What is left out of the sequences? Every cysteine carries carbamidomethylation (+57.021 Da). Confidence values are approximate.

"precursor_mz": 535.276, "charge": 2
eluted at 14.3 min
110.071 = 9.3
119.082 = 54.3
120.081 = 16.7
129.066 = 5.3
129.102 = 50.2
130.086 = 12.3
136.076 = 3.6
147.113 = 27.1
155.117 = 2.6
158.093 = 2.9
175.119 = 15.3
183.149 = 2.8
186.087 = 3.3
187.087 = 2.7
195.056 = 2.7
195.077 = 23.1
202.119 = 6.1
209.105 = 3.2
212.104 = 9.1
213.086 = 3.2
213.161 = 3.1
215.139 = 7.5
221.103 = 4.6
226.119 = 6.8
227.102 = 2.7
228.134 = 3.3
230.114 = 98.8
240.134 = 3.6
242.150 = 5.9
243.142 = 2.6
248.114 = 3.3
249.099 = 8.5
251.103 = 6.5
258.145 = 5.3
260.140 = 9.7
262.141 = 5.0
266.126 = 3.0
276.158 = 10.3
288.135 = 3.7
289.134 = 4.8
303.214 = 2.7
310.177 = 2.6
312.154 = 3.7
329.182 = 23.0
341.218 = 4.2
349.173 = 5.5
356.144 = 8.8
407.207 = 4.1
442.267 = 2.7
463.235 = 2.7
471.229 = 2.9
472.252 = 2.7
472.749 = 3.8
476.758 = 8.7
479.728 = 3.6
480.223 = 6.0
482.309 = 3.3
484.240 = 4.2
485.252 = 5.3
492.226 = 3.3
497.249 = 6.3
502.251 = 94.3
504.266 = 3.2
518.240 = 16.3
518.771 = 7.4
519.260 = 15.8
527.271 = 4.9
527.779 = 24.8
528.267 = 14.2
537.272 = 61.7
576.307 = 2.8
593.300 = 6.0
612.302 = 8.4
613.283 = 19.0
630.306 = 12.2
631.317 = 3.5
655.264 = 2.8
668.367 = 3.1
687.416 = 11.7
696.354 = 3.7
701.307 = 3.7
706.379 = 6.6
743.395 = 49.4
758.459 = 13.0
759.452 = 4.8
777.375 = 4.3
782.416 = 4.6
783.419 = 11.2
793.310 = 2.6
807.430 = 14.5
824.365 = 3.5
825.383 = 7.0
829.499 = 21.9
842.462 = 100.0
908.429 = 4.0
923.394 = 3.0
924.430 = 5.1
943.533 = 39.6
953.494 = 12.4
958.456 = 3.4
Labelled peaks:
m/z 147.113: y1 +K
m/z 668.367: y6
m/z 782.416: y7 +N
m/z 288.135: b2 +TW
m/z 824.365: b7
m/z 129.102: y1-H2O
m/z 130.086: y1-NH3
m/z 260.140: a2
m/z 110.071: immonium H
Assignment: TWNHDVAVK (strong)
Modified residues: none
Formula: C48H72N14O14
Explained intensity: 10%
Precursor neutral mass: 1068.537 Da

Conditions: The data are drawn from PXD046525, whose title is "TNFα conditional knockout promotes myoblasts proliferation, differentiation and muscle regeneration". The material is from Mus musculus. The study asks how loss of TNFα in muscle affects myoblast differentiation and which proteins in the TNFα pathway change. Primary myoblasts from floxed control and TNFα conditional knockout mice were differentiated for 2 days, and their nuclear and cytoplasmic proteins were profiled separately. Experimental condition: material: primary myoblasts; genotype: floxed control (Tnf flox); time: 2 days differentiation; extract: cytoplasmic protein fraction. The peptides come from proteins digested with trypsin. Acquisition details: instrument Orbitrap Exploris 480, fragmentation HCD.